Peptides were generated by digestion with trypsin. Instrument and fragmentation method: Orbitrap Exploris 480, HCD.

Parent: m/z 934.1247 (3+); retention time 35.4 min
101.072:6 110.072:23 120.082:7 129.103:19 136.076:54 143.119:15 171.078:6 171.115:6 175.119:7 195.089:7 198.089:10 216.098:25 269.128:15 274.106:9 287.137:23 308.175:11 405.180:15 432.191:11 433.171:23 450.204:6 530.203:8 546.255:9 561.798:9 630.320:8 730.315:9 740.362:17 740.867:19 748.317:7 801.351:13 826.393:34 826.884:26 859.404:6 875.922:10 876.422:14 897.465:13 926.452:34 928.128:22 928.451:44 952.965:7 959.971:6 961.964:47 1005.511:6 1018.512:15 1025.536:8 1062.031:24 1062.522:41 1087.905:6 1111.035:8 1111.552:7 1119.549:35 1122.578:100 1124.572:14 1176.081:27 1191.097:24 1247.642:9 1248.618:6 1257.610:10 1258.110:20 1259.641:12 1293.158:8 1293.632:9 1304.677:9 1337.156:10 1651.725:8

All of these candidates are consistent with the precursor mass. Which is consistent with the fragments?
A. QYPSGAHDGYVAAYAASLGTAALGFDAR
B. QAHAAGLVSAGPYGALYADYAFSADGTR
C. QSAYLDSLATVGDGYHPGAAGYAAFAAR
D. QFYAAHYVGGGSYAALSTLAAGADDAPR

QSAYLDSLATVGDGYHPGAAGYAAFAAR, choice C. A count of matched b and y ions gives 1 for A, 1 for B, 20 for C and 2 for D.

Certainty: 0.99
Ion assignments:
101.07 → a1+
110.07 → H immonium
120.08 → F immonium
136.08 → Y immonium
175.12 → y1+
198.09 → b2-H2O+
216.10 → b2+
269.13 → b3-H2O+
287.14 → b3+
432.19 → b4-H2O+
433.17 → b4-NH3+
450.20 → b4+
546.26 → b5-NH3+
561.80 → y12++
630.32 → y13++
740.36 → y15++
740.87 → y15++ 13C
748.32 → b7-NH3+
826.39 → y17++
875.92 → y18++
876.42 → y18++ 13C
897.47 → y9+
926.45 → y19++
928.13 → prec-H2O+++
928.45 → prec-NH3+++
952.97 → y20-H2O++
961.96 → y20++
1018.51 → y21++
1025.54 → y11+
1062.03 → y22++
1111.04 → y23-NH3++
1119.55 → y23++
1122.58 → y12+
1176.08 → y24++
1248.62 → y25-H2O++
1257.61 → y25++
1258.11 → y25++ 13C
1259.64 → y13+
1293.16 → y26++